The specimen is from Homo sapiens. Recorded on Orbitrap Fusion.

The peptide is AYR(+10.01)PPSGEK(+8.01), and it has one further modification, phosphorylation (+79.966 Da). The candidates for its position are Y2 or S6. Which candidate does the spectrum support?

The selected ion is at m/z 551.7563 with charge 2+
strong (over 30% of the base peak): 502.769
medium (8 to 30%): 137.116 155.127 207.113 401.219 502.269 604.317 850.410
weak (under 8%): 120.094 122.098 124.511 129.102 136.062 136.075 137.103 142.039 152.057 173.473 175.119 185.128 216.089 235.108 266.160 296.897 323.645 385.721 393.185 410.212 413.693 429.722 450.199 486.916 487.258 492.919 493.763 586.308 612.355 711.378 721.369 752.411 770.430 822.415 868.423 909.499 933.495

Checked against b2+ at 235.108, b3+ at 401.219 and y7+ at 868.423: S6 fits, no fit for Y2. Site assignment: S6 (AYR(+10.01)PPS(+79.97)GEK(+8.01)).

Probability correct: 0.99
Identified fragments:
- 136.08: imm. Y
- 137.12: y1-H2O+
- 155.13: y1+
- 207.11: a2+
- 235.11: b2+
- 266.16: y2-H2O+
- 385.72: y7-H3PO4++
- 401.22: b3+
- 410.21: y4-H3PO4+
- 502.77: precursor-H3PO4++
- 604.32: y6-H3PO4+
- 721.37: b7-H3PO4+
- 770.43: y7-H3PO4+
- 850.41: b8-H3PO4+
- 868.42: y7+
- 933.50: y8-H3PO4+